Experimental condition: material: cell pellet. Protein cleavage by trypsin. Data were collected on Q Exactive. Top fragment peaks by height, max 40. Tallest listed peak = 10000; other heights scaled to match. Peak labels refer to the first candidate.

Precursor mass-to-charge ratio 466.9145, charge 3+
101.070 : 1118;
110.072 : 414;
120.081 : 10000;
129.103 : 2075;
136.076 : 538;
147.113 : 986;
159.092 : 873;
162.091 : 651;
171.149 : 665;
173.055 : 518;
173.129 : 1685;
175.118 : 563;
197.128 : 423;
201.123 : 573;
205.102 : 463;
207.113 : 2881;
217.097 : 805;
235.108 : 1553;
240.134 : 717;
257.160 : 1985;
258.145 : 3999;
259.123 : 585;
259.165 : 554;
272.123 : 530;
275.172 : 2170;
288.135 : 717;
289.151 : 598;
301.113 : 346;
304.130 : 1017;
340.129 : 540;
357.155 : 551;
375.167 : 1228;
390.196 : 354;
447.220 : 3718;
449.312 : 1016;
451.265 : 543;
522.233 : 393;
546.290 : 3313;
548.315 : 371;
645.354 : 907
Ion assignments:
147.113 → y1
275.172 → y2
390.196 → y3
447.220 → y4
546.290 → y5
645.354 → y6
235.108 → b2
129.103 → y1-H2O
257.160 → y2-H2O
258.145 → y2-NH3
217.097 → b2-H2O
522.233 → b5-H2O
207.113 → a2
173.055 → int. GD
173.129 → int. TV-CO
201.123 → int. TV
272.123 → int. VGD
301.113 → int. GDQ
101.070 → imm. Q
120.081 → imm. F
Peptide matches:
1. FSFSALTVVGDQK | 0.99
Intensity explained: 75%
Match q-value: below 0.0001
Stretches of unproven order: F1-S2, F3-T7